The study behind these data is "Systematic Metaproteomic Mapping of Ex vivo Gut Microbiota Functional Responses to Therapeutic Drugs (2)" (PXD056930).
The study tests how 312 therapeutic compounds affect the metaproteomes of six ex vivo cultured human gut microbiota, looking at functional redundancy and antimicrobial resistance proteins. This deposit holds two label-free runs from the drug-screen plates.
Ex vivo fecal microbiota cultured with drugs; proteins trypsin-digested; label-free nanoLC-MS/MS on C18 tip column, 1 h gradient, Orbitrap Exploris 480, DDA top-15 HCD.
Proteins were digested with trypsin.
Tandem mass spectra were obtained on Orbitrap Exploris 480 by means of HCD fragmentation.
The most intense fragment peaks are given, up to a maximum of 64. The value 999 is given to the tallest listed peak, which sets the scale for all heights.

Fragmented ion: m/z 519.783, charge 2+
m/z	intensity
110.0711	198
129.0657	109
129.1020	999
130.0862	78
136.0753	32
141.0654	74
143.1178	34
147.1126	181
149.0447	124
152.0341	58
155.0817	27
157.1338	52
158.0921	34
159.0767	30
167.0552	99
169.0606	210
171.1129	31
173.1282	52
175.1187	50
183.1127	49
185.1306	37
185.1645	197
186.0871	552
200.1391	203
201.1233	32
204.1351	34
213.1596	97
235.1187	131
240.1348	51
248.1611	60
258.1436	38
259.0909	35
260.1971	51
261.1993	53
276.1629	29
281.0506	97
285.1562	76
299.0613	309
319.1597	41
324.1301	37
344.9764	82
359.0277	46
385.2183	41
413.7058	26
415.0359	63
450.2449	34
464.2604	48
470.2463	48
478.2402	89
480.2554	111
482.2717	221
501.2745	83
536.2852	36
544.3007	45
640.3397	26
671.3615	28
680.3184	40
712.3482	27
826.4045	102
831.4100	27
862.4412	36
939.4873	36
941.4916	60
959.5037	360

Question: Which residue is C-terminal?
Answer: Residue: lysine (K).

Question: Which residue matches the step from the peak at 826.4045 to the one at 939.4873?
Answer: The gap equals 113.0828 and corresponds to leucine or isoleucine (L/I), which has a residue mass of 113.0841.

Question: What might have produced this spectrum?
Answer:
1. VLGEHVEQK (almost certain)

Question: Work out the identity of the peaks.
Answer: 147.11 = y1 +K | 640.34 = y5 | 826.40 = y7 +GE | 413.71 = y7^2+ | 939.49 = y8 +L | 470.25 = y8^2+ | 213.16 = b2 +VL | 536.29 = b5 +GEH | 129.10 = y1-18 | 130.09 = y1-17 | 258.14 = y2-17 | 185.16 = a2 | 110.07 = imm(H)

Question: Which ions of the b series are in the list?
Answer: b2 and b5.

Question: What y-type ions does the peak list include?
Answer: y1, y5, y7 and y8.